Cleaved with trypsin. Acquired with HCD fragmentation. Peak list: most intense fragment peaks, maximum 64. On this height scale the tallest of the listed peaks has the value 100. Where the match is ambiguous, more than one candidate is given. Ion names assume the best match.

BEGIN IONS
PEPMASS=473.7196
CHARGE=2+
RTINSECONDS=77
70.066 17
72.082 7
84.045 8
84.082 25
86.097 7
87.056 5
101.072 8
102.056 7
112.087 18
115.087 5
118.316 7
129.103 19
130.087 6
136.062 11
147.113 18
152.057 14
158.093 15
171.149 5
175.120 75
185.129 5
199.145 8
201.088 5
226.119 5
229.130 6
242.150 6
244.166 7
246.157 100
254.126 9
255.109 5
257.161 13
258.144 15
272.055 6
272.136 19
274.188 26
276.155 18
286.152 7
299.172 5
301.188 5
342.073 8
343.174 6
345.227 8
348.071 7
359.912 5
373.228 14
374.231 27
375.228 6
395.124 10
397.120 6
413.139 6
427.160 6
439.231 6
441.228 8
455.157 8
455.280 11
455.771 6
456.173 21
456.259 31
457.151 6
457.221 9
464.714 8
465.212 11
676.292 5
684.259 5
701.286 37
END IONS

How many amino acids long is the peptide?
The peptide has 8 residues.

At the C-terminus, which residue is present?
Residue: arginine (R).

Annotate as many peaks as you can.
- 175.120: y1+
- 246.157: y2+
- 676.292: y6+
- 457.221: b4+
- 701.286: b6+
- 158.093: y1-NH3+
- 229.130: y2-NH3+
- 343.174: y3-H2O+
- 254.126: b2-NH3+
- 684.259: b6-NH3+
- 87.056: a1+
- 464.714: p-H2O++
- 465.212: p-NH3++
- 84.045: E-H2O immonium
- 102.056: E immonium
- 112.087: R-NH3 immonium

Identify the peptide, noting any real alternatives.
NRADEDAR
P(correct): 0.98

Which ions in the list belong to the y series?
y1, y2 and y6.

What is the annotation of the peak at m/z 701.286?
That's b6+ at m/z 701.286, in other words the first 6 residues (NRADED), charge 1+.

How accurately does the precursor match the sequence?
Since the calculated m/z is 473.7205, the error works out to -1.9 ppm.